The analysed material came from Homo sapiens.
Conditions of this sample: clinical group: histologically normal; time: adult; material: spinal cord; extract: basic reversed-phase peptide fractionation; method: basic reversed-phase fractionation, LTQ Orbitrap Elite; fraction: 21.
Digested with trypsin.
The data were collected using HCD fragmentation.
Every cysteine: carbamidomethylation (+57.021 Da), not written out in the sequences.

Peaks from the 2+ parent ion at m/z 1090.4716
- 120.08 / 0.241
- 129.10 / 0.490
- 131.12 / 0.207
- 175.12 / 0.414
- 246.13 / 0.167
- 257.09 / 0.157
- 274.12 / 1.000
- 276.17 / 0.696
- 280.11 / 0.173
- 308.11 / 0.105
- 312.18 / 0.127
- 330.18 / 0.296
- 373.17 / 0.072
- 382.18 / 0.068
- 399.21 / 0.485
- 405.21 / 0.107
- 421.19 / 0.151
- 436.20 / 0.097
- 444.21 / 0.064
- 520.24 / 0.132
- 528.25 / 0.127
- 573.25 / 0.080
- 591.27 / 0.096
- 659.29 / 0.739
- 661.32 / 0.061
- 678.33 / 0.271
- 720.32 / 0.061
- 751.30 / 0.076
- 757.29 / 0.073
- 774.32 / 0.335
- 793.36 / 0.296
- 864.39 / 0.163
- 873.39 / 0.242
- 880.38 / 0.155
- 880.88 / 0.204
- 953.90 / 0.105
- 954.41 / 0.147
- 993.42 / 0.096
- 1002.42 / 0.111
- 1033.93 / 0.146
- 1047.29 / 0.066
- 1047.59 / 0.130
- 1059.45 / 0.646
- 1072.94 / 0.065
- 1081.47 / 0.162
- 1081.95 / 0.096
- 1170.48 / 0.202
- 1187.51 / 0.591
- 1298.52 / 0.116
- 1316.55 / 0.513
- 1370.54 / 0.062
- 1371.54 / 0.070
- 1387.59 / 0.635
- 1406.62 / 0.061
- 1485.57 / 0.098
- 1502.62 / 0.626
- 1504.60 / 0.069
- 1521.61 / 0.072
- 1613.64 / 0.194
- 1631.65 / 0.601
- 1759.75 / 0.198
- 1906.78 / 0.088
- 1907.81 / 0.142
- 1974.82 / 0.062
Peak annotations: 175.12 y1; 312.18 y2; 399.21 y3; 528.25 y4; 659.29 y5; 774.32 y6; 873.39 y7; 1059.45 y9; 1187.51 y10; 1316.55 y11; 1387.59 y12; 1502.62 y13; 1631.65 y14; 1759.75 y15; 880.38 y15^2+; 953.90 y16^2+; 1033.93 y17^2+; 274.12 b2; 421.19 b3; 678.33 b5; 793.36 b6; 864.39 b7; 993.42 b8; 1406.62 b12; 382.18 y3-NH3; 757.29 y6-NH3; 1170.48 y10-NH3; 1613.64 y14-H2O; 246.13 a2; 1081.47 precursor-H2O^2+; 1081.95 precursor-NH3^2+; 276.17 int(FK); 280.11 int(CF-CO); 308.11 int(CF); 373.17 int(KEN[+0.9840]); 405.21 int(FKE); 436.20 int(CFK); 444.21 int(KEN[+0.9840]A); 520.24 int(FKEN[+0.9840]); 120.08 imm F; 880.88 y15^2+ iso1; 954.41 y16^2+ iso1
Top candidate: LCFKEN[+0.9840]AEQGEVDMESHR [near certain]
Modifications: deamidation on N6 | Monoisotopic mass: 2178.9310 Da | Explained intensity: 81% | Cleavages seen: 16 of 17 | From protein: CD99 antigen (CD99, P14209) | Position in protein: 153-170 | Taxon: Homo sapiens | Neutral mass: 2178.929 Da | Order taken from the database: G10-E11